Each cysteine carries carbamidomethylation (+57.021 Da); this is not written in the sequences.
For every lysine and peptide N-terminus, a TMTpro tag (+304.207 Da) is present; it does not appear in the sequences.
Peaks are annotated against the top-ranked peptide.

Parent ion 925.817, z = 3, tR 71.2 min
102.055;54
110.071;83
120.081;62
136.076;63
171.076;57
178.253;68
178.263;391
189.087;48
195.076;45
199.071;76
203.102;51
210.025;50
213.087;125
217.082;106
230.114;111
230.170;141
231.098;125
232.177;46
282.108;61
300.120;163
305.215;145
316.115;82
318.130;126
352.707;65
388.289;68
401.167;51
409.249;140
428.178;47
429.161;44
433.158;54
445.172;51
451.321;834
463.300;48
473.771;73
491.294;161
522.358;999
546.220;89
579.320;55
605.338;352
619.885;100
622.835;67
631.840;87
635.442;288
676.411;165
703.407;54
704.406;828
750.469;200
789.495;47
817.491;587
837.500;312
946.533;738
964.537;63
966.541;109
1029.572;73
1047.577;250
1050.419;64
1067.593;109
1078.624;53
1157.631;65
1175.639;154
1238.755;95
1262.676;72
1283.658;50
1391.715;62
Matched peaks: imm. E at 102.06, internal TS-H2O at 171.08, internal TS at 189.09, internal SE-H2O at 199.07, internal ET-CO at 203.10, internal ET-H2O at 213.09, internal SE at 217.08, internal TQ at 230.11, internal ET at 231.10, internal SET-H2O at 300.12, tag ion at 305.22, internal SET at 318.13, internal TESD at 433.16, y1 at 451.32, a1 at 463.30, b1 at 491.29, y2 at 522.36, b2 at 605.34, y3 at 635.44, a3 at 676.41, b3 at 704.41, y4 at 750.47, a4 at 789.50, b4 at 817.49, y5 at 837.50, b5 at 946.53, y6 at 966.54, b6-H2O at 1029.57, b6 at 1047.58, y7 at 1067.59, b7-H2O at 1157.63, b7 at 1175.64, b8 at 1262.68, y9 at 1283.66, b9 at 1391.72
Peptide call: WNVLETQSETSETESDIAK (confidence 99%)
Formula: C107[13C]14H193N25[15N]4O44
Share of listed intensity explained: 77%
Source protein: Protein phosphatase 1 regulatory subunit 3A (Ppp1r3a, Q99MR9)
Protein's organism: Mus musculus
Precursor neutral mass: 2774.429 Da
Residues whose order the peaks leave open: S11-E12

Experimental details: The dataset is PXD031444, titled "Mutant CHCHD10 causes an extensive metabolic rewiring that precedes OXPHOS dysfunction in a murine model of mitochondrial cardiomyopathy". The biological material was derived from Mus musculus. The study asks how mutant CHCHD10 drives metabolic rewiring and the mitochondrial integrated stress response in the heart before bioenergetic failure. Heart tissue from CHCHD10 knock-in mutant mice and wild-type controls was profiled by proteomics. Enzymatic digestion was performed using trypsin. The fragmentation method was HCD, and the measurements were made on Orbitrap Fusion Lumos.